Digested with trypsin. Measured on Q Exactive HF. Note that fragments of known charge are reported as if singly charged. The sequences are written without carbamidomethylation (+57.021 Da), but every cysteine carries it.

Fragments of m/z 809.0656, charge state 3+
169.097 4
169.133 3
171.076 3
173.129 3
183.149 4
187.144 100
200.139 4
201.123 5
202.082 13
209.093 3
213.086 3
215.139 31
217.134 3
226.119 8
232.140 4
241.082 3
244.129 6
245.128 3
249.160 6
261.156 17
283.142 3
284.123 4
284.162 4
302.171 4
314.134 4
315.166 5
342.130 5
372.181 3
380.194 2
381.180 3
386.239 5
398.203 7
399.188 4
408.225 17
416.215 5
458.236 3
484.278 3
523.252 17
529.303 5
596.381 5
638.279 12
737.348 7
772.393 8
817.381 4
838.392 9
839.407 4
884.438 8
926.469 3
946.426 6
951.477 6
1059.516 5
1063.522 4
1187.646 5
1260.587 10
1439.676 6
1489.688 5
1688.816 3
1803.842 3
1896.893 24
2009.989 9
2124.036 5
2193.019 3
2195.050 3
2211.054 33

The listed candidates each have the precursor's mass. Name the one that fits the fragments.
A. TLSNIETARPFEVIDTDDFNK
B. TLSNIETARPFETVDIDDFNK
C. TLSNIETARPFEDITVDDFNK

The answer is C. b and y ion matches: 14 for A, 14 for B and 17 for C.

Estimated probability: 0.99
Peak annotations:
y2: 261.156
y3: 408.225
y4: 523.252
y5: 638.279
y6: 737.348
y7: 838.392
y8: 951.477
y12: 1439.676
y15 2+: 884.438
y16: 1896.893
y17: 2009.989
y18: 2124.036
y19: 2211.054
b2: 215.139
b3: 302.171
b4: 416.215
b5: 529.303
y2-NH3: 244.129
y19-H2O: 2193.019
b3-H2O: 284.162
b4-H2O: 398.203
b4-NH3: 399.188
a2: 187.144
internal LS-CO: 173.129
internal LS: 201.123
internal SN: 202.082
internal PF-CO: 217.134
internal PF: 245.128
internal LSN: 315.166
internal ETAR: 458.236